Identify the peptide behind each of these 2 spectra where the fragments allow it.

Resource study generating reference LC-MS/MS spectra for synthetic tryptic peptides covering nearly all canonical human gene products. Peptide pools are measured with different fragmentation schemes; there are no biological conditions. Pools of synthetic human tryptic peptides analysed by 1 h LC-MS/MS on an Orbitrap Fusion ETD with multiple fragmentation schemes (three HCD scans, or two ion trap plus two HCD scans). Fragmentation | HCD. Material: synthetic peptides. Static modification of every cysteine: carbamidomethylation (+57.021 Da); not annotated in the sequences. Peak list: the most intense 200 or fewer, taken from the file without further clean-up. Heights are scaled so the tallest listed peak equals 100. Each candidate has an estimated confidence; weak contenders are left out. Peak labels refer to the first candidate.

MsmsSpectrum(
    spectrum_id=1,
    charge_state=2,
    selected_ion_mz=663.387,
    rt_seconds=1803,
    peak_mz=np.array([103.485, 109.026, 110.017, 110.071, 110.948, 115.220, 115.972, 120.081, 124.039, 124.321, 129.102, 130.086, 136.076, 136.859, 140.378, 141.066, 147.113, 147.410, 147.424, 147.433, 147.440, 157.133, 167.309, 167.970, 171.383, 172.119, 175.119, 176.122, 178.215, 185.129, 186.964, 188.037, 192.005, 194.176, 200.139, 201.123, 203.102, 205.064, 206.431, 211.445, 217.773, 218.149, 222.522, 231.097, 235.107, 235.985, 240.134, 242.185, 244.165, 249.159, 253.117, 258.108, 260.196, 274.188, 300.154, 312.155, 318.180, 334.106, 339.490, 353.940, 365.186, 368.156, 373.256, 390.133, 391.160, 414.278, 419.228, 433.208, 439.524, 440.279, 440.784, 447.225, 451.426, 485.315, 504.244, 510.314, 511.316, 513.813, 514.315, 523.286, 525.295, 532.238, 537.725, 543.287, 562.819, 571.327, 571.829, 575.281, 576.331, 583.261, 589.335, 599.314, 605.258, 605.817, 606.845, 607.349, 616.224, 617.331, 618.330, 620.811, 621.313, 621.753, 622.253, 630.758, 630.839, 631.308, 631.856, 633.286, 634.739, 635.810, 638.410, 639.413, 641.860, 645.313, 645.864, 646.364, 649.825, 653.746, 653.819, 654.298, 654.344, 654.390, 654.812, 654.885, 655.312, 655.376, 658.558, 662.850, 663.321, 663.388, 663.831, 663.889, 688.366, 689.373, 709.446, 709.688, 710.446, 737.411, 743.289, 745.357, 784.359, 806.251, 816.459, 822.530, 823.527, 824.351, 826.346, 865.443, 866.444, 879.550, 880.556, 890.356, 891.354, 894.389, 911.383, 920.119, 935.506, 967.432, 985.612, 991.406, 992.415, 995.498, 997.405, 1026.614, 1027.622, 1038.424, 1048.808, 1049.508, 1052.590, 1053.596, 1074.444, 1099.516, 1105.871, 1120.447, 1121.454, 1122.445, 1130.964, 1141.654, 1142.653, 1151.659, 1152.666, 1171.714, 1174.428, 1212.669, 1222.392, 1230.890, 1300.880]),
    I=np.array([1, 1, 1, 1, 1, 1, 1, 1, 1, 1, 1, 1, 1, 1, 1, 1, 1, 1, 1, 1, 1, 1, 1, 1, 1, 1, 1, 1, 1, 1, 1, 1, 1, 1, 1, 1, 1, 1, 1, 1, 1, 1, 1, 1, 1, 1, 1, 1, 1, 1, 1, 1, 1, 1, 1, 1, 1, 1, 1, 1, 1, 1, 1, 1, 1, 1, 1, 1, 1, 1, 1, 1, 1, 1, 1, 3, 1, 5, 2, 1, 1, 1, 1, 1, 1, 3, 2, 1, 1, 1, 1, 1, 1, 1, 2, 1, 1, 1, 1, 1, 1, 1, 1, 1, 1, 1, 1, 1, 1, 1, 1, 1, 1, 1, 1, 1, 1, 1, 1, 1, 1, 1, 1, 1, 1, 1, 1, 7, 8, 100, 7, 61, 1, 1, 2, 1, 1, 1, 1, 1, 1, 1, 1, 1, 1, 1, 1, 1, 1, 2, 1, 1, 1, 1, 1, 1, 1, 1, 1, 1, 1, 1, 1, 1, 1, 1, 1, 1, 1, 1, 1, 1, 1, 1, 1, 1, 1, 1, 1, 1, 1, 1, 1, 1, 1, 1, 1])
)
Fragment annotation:
- y1 +R, 175.119
- y2 +V, 274.188
- y3 +V, 373.256
- y4 +H, 510.314
- y5 +K, 638.410
- y6 +A, 709.446
- y7 +L, 822.530
- y8 +G, 879.550
- y8²⁺, 440.279
- y9 +F, 1026.614
- y9²⁺, 513.813
- y10 +D, 1141.654
- y10²⁺, 571.327
- y11²⁺ +A, 606.845
- b2 +LA, 185.129
- b3 +D, 300.154
- b4 +F, 447.225
- b5 +G, 504.244
- b6 +L, 617.331
- b7 +A, 688.366
- b8 +K, 816.459
- b10 +HV, 1052.590
- b11 +V, 1151.659
- b11²⁺, 576.331
- y10-NH3²⁺, 562.819
- b6-H2O, 599.314
- b9-H2O, 935.506
- a2, 157.133
- a4, 419.228
- a6, 589.335
- precursor²⁺, 663.388
- int(AK), 200.139
- int(FGL), 318.180
- int(ADFG), 391.160
- int(DFGL), 433.208
- imm H, 110.071
- imm F, 120.081
- y1+i, 176.122
- y8²⁺+i, 440.784
- y4+i, 511.316
- y9²⁺+i, 514.315
- y10²⁺+i, 571.829
- y11²⁺+i, 607.349
- b6+i, 618.330
- y5+i, 639.413
- precursor²⁺+i, 663.889
- b7+i, 689.373
- y6+i, 710.446
- y7+i, 823.527
- y8+i, 880.556
- y9+i, 1027.622
- b10+i, 1053.596
- y10+i, 1142.653
- b11+i, 1152.666
Possible peptides: {"LADFGLAKHVVR": 0.99}
Explained intensity: 80%
Bond coverage: 11 of 11

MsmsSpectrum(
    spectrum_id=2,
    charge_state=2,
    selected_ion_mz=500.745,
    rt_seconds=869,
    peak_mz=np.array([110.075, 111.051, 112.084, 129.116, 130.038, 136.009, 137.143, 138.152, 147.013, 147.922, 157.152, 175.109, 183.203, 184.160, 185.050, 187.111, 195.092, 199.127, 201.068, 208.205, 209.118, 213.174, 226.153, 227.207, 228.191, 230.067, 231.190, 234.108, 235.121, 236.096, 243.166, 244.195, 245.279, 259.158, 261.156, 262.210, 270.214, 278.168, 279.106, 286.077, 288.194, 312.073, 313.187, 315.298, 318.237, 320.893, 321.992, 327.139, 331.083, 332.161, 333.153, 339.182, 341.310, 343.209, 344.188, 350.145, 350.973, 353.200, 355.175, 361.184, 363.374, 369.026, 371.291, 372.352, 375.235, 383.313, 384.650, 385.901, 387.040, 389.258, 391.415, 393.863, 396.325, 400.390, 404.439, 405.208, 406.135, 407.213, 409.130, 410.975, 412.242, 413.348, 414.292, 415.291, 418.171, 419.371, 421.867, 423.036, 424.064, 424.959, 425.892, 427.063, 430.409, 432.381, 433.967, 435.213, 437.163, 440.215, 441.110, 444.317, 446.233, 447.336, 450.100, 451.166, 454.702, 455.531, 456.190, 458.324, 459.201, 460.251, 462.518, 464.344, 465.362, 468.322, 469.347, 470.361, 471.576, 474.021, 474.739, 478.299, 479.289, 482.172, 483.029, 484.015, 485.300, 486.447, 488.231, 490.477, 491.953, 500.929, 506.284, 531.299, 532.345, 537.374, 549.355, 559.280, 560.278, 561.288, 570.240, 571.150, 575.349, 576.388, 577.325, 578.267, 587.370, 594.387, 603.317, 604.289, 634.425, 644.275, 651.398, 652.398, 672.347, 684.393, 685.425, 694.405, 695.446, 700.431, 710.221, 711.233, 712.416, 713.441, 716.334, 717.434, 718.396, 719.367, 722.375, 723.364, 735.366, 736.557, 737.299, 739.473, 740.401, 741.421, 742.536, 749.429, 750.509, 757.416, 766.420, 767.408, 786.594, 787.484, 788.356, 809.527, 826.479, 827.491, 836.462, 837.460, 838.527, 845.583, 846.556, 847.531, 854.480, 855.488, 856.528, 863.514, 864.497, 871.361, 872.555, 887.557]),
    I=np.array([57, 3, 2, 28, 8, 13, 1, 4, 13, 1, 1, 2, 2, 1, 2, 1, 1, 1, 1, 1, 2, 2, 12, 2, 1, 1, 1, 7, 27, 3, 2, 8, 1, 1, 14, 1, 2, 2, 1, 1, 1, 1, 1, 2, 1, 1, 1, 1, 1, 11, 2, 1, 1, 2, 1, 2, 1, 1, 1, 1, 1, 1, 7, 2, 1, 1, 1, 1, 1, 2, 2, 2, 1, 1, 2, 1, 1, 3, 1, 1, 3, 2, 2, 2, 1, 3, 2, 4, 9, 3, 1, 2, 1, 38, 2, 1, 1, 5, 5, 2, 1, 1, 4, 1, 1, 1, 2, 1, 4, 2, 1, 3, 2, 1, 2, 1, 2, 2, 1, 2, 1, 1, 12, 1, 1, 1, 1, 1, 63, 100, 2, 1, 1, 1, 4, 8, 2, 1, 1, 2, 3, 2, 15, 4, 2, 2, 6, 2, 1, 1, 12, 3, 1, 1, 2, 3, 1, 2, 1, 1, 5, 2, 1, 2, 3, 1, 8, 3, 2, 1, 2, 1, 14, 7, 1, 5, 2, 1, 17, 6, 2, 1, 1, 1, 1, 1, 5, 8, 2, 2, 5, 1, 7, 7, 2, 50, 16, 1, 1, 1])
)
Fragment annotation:
- y2 +NK, 261.156
- b2 +HP, 235.121
- b3 +D, 350.145
Possible peptides: {"HPDGGLYNK": 0.75}